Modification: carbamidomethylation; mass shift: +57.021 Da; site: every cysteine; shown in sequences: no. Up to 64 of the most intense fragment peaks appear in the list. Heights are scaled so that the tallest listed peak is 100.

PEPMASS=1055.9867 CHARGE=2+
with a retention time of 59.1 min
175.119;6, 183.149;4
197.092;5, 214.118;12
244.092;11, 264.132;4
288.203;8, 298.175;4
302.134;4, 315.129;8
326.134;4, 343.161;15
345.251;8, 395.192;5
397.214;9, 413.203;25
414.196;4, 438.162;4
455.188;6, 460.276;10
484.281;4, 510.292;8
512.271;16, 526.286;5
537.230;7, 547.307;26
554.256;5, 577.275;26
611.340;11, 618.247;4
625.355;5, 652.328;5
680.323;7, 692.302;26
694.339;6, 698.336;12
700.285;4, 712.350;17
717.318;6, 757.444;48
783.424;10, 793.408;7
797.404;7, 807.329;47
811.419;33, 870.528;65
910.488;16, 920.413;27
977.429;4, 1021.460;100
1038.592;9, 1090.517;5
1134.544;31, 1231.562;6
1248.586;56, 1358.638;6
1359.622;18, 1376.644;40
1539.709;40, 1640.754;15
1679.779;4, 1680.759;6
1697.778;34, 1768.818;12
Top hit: VNEAGTYQNITIDDCELR
Assignment confidence: 99%
Competing matches: none
Modified residues: only the fixed ones
Mass error: -2.3 ppm
Cleavages seen: 15 of 17
Protein: Putative fibronectin, type III domain protein (PBR_0604, D8DZJ8)
Position in protein: 312-329
Taxon: Segatella baroniae
Neutral mass: 2109.959 Da
Residues the ladder does not order: V1-N2, C15-E16
Peak labels:
1021.460,y8
1248.586,y10
807.329,y6
1539.709,y12
1376.644,y11
1697.778,y14
1134.544,y9
920.413,y7
577.275,y4
692.302,y5
1359.622,y11-NH3
1640.754,y13
343.161,b3
214.118,b2
1768.818,y15
244.092,int NE
288.203,y2
315.129,int NEA
1680.759,y14-NH3
1358.638,y11-H2O
717.318,b7-H2O
1231.562,y10-NH3
175.119,y1
1090.517,b10
554.256,b6-H2O
197.092,b2-NH3
414.196,b4
977.429,b9
326.134,b3-NH3
1679.779,y14-H2O

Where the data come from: The sample derives from Segatella baroniae B14. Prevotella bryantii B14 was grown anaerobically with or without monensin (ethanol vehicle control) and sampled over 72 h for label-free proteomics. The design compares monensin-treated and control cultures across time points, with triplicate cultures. Sample details: strain: B14; material: cells; medium: M2-B. Digestion enzyme: trypsin. Fragmentation: HCD; instrument: Q Exactive HF.